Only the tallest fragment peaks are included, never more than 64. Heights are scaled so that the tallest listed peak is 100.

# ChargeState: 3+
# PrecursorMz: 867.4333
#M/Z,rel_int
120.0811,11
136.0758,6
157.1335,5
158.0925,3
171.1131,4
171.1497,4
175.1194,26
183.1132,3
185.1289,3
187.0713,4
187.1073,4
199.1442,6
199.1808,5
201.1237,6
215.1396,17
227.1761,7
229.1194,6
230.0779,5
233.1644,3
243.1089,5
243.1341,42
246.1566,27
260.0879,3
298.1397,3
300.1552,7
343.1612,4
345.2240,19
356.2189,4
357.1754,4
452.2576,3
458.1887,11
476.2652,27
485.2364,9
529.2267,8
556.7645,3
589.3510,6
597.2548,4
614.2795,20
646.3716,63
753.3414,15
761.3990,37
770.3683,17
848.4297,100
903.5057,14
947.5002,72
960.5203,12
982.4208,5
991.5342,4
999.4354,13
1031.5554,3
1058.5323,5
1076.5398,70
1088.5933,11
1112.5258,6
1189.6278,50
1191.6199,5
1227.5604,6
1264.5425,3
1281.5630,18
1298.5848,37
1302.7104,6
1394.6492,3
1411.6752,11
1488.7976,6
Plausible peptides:
- IENQEGVDNIDAILEVSDGLMVAR: 99%
Chemical formula: C109H182N30O41S | Mass error: -0.7 ppm | Explained intensity: 88% | Source protein: Pyruvate kinase (pyk, P80885) | Residues: 221-244 | Precursor neutral mass: 2599.278 Da
Interpreted peaks: internal-AI-28 = 157.13; y1-17 = 158.09; internal-GL = 171.11; y1 = 175.12; internal-AI = 185.13; internal-EG = 187.07; internal-VS = 187.11; internal-IL-28 = 199.18; internal-ID-28 = 201.12; a2 = 215.14; internal-IL = 227.18; internal-ID = 229.12; internal-DN = 230.08; internal-NQ = 243.11; b2 = 243.13; y2 = 246.16; internal-SDG = 260.09; internal-IDA = 300.16; internal-DNI = 343.16; y3 = 345.22; internal-ILE = 356.22; b3 = 357.18; internal-DNID = 458.19; y4 = 476.27; b4 = 485.24; y5 = 589.35; b5-17 = 597.25; b5 = 614.28; y6 = 646.37; b7-17 = 753.34; y7 = 761.40; b7 = 770.37; y8 = 848.43; y9 = 947.50; b9-17 = 982.42; b9 = 999.44; y20^2 = 1058.53; y10 = 1076.54; b10 = 1112.53; y11 = 1189.63; b11 = 1227.56; b12-17 = 1281.56; b12 = 1298.58; y12 = 1302.71; b13-17 = 1394.65; b13 = 1411.68

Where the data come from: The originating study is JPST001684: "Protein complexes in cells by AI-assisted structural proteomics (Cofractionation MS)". In terms of species, the sample is from Bacillus subtilis subsp. subtilis str. 168. Experimental condition: strain: 168. The protease used was trypsin. MS/MS acquired on Q Exactive.